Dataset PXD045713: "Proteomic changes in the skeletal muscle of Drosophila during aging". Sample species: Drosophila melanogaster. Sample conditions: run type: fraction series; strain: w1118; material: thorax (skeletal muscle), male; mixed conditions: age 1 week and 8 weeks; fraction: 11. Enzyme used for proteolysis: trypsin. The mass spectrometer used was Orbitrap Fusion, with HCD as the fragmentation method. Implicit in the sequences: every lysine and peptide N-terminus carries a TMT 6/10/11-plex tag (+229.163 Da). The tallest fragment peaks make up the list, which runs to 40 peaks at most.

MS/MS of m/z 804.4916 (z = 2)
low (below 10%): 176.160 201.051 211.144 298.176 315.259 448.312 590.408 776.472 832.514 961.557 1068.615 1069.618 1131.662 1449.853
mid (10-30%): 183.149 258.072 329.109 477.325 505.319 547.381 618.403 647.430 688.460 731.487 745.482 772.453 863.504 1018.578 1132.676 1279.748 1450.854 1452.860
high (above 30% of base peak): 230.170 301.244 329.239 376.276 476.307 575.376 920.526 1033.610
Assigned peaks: 376.276 = y1, 477.325 = y2, 590.408 = y3, 647.430 = y4, 776.472 = y5, 863.504 = y6, 920.526 = y7, 1033.610 = y8, 1132.676 = y9, 1279.748 = y10, 329.239 = b1, 476.307 = b2, 575.376 = b3, 688.460 = b4, 745.482 = b5, 832.514 = b6, 961.557 = b7, 1018.578 = b8, 1131.662 = b9, 301.244 = a1, 448.312 = a2, 547.381 = a3, 230.170 = tag ion
Assignment: VFVIGSEGITK
Assignment confidence: 99%
Close rivals: n/a
Modified residues: only the fixed ones
Formula: C69[13C]8H128N14[15N]2O20
Theoretical neutral mass: 1606.9700 Da
Precursor error: -0.8 ppm
Cleavages seen: 10 of 10
Precursor neutral mass: 1606.969 Da